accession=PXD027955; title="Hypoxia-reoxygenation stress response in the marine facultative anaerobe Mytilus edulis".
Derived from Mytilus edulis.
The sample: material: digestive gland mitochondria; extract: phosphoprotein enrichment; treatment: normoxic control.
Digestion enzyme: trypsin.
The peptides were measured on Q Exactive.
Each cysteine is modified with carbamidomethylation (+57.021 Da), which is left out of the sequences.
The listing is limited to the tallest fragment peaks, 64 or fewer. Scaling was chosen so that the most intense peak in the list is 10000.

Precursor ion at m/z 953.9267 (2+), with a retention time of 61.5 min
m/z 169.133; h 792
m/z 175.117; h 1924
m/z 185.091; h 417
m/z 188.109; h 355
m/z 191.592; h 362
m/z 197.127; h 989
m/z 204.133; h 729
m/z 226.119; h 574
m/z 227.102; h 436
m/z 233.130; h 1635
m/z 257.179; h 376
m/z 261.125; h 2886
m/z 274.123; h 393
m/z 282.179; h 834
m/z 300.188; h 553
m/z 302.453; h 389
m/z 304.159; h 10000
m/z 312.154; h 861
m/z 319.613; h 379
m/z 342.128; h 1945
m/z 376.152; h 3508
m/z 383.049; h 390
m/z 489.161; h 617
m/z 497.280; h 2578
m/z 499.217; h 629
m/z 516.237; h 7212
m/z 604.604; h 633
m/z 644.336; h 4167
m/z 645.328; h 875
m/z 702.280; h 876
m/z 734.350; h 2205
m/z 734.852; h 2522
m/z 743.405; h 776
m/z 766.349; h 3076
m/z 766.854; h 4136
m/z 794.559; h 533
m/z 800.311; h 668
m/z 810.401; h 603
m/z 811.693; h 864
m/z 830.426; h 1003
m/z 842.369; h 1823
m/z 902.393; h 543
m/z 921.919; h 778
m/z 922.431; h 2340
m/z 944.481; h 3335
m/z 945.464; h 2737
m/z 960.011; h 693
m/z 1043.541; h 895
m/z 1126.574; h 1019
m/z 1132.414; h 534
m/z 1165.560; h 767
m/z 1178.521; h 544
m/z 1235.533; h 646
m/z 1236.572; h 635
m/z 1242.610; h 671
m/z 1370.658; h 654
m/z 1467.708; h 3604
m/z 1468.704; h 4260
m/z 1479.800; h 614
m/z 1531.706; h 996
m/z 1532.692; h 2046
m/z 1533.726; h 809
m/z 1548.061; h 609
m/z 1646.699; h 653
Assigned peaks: 304.159: y_2, 516.237: y_4, 644.336: y_5, 766.854: y_13^2 13C, 376.152: b_3, 944.481: y_8, 766.349: y_13^2, 261.125: b_2, 734.852: y_13-64^2 13C, 734.350: y_13-64^2, 342.128: int(DPE), 175.117: y_1, 233.130: a_2, 1126.574: y_10-64, 830.426: y_7, 1531.706: y_13, 197.127: b_2-64, 1043.541: y_9, 312.154: b_3-64, 921.919: parent-64^2, 743.405: y_6, 800.311: b_7-64, 1646.699: y_14, 499.217: y_4-17, 489.161: int(PEDM[Oxidation]), 227.102: int(PE)
Rank 1: M[Oxidation]LDPEDM[Oxidation]VNSVKPDER (high, 99%)
Modifications: oxidation on M1 and oxidation on M7 | Elemental formula: C77H127N21O31S2 | Mass error: -3.1 ppm | Intensity explained: 61% | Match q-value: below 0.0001 | Source protein: F-actin cross-linking protein (MEDL_7186, A0A8S3Q5J1) | Location: 218-233 | Neutral mass: 1905.839 Da